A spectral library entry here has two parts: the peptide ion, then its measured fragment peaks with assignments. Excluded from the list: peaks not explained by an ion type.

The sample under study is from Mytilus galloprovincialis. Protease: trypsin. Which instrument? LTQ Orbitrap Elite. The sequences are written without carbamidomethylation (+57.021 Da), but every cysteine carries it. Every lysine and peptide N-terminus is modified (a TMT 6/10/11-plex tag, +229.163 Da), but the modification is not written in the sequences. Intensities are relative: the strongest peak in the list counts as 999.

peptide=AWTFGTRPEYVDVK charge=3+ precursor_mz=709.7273
```
1) 230.170  999 = intact tag
2) 376.276  424 = y1
3) 301.207  230 = b1
4) 588.334  195 = b3
5) 475.345  188 = y2
6) 120.081  185 = immonium F
7) 273.213  138 = a1
8) 590.370  125 = y3
9) 136.076  124 = immonium Y
10) 1078.591  117 = y7
11) 159.092  91 = immonium W
12) 1032.537  84 = b7-NH3
13) 689.438  64 = y4
14) 487.286  50 = b2
15) 893.469  38 = b6
```
Est. probability: 99%

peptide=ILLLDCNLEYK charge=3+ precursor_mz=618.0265
```
1) 569.422  999 = b3
2) 456.338  655 = b2
3) 797.534  643 = b5
4) 539.339  600 = y2
5) 136.076  500 = immonium Y
6) 376.276  468 = y1
7) 230.170  445 = intact tag
8) 668.382  440 = y3
9) 650.371  413 = y3-H2O
10) 343.254  404 = b1
11) 682.506  331 = b4
12) 133.043  210 = immonium C(cam)
13) 315.259  198 = a1
14) 1043.614  82 = a7
15) 1071.601  78 = b7
16) 275.081  75 = int. CN
17) 957.558  68 = b6
18) 541.427  60 = a3
19) 229.118  57 = int. LD
20) 929.565  57 = a6
21) 276.065  56 = int. DC
22) 781.460  55 = y4
23) 895.504  36 = y5
24) 428.340  34 = a2
25) 102.055  31 = immonium E
```
Est. probability: 99%

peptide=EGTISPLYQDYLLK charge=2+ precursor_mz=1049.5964
```
1) 230.170  999 = intact tag
2) 517.282  970 = b3
3) 717.398  729 = b5
4) 630.365  620 = b4
5) 376.276  485 = y1
6) 602.371  429 = a4
7) 927.535  408 = b7
8) 489.287  396 = a3
9) 489.360  355 = y2
10) 359.212  299 = b1
11) 765.505  292 = y4
12) 899.539  253 = a7
13) 136.076  242 = immonium Y
14) 602.444  238 = y3
15) 416.235  236 = b2
16) 699.389  202 = b5-H2O
17) 331.218  199 = a1
18) 407.156  189 = int. YQD
19) 617.295  168 = int. PLYQD
20) 1333.675  162 = b10
21) 689.405  133 = a5
22) 1381.789  105 = y9
23) 880.534  90 = y5
24) 298.177  89 = int. ISP
25) 502.266  86 = int. PLYQ
26) 1090.589  84 = b8
27) 499.272  83 = b3-H2O
28) 1008.591  73 = y6
29) 1062.599  65 = a8
30) 374.208  65 = int. PLY
31) 612.354  63 = b4-H2O
32) 780.353  61 = int. PLYQDY
33) 520.240  49 = int. LYQD
34) 461.238  48 = int. SPLY
```
Est. probability: 99%